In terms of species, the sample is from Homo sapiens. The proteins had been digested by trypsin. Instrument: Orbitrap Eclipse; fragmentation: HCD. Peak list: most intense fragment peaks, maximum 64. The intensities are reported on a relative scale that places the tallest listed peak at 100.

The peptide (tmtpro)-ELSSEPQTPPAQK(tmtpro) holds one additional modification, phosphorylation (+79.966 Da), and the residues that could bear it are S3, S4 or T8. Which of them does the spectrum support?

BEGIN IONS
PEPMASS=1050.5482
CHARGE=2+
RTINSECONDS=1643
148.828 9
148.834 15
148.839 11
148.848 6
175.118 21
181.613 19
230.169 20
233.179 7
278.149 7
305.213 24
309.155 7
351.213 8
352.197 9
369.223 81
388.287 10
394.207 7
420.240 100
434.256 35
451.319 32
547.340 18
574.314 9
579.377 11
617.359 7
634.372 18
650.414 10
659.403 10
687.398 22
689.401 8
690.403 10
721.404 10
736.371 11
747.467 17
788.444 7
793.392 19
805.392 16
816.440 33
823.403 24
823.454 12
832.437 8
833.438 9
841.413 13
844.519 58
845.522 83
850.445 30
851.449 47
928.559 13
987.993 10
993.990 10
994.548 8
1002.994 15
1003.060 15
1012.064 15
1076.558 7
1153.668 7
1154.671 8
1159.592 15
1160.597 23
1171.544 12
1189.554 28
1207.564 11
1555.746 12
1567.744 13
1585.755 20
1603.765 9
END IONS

b4 at 721.404 and b5 at 850.445 will fit T8 but will not fit S4. Putting the modification on T8 matches b3 at 634.372, b4 at 721.404 and b5 at 850.445; putting it on S3 does not. Result: site T8, (tmtpro)-ELSSEPQT(ph)PPAQK(tmtpro).

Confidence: high, 99%
Peak labels: 305.21 = tag ion, 394.21 = internal PPAQ, 434.26 = b1, 451.32 = y1, 547.34 = b2, 579.38 = y2, 634.37 = b3, 650.41 = y3, 721.40 = b4, 747.47 = y4, 832.44 = b5-H2O, 844.52 = y5, 850.45 = b5